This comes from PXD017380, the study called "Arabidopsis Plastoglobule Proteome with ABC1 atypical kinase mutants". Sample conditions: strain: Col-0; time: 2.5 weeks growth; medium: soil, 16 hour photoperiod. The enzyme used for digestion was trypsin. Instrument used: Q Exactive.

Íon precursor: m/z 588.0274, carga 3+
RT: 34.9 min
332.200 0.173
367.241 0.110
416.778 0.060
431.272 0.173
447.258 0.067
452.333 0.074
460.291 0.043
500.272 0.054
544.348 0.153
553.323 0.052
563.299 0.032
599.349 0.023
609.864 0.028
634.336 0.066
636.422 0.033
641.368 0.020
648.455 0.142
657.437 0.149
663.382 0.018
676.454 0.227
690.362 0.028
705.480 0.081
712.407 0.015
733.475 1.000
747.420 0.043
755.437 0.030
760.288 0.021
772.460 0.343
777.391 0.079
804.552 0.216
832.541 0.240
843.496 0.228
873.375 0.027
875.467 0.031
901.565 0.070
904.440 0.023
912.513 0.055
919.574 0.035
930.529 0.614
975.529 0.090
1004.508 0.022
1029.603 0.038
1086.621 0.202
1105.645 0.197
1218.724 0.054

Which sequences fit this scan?
1) LRPIPVGVSADLLVGQK, probability 99%

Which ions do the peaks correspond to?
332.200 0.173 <?>
367.241 0.110 <b3>
416.778 0.060 <b8++>
431.272 0.173 <?>
447.258 0.067 <?>
452.333 0.074 <?>
460.291 0.043 <b9++>
500.272 0.054 <?>
544.348 0.153 <y5>
553.323 0.052 <b11++>
563.299 0.032 <?>
599.349 0.023 <?>
609.864 0.028 <b12++>
634.336 0.066 <?>
636.422 0.033 <?>
641.368 0.020 <?>
648.455 0.142 <a6>
657.437 0.149 <y6>
663.382 0.018 <?>
676.454 0.227 <b6>
690.362 0.028 <?>
705.480 0.081 <a7>
712.407 0.015 <?>
733.475 1.000 <b7>
747.420 0.043 <?>
755.437 0.030 <y7-NH3>
760.288 0.021 <?>
772.460 0.343 <y7>
777.391 0.079 <?>
804.552 0.216 <a8>
832.541 0.240 <b8>
843.496 0.228 <y8>
873.375 0.027 <?>
875.467 0.031 <?>
901.565 0.070 <b9-H2O>
904.440 0.023 <?>
912.513 0.055 <y9-H2O>
919.574 0.035 <b9>
930.529 0.614 <y9>
975.529 0.090 <?>
1004.508 0.022 <?>
1029.603 0.038 <y10>
1086.621 0.202 <y11>
1105.645 0.197 <b11>
1218.724 0.054 <b12>
Apparently also in the isolation window: VVDLLAPYQR (2+), giving 563.299: y4; 634.336: y5; 747.420: y6; 975.529: y8